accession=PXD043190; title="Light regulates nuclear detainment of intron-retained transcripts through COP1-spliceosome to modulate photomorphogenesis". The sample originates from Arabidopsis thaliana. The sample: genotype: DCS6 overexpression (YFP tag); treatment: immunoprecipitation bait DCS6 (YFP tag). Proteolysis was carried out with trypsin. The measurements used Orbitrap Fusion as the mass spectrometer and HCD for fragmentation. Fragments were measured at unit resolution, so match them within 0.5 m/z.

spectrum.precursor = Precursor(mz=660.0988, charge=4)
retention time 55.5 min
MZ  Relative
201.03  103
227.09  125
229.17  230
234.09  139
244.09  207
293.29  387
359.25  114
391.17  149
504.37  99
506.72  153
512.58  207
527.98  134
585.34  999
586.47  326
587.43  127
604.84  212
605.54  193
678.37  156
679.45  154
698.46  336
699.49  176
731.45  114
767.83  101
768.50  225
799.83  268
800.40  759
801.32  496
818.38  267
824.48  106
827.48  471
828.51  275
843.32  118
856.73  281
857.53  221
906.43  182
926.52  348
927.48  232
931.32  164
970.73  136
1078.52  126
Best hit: GIM[+15.9949]KPRPVSPEM[+15.9949]QDIVELPEIAR 99%
Mods: oxidation on M3 and oxidation on M12; Molecular formula: C114H193N31O36S2; Calculated monoisotopic mass: 2636.3666 Da; Mass error: -0.2 ppm; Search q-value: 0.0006; Residues whose order the peaks leave open: G1-K4, P5-E11, Q13-D14, P19-E20, I21-R23
Explained peaks:
229.17	y2-NH3
293.29	y5++
359.25	y3
585.34	y5
586.47	y5 M+1
604.84	b11++
678.37	b12++
698.46	y6
731.45	y19+++
799.83	b14++
827.48	y7
856.73	b15++
906.43	b16++
926.52	y8
927.48	y8 M+1
970.73	b17++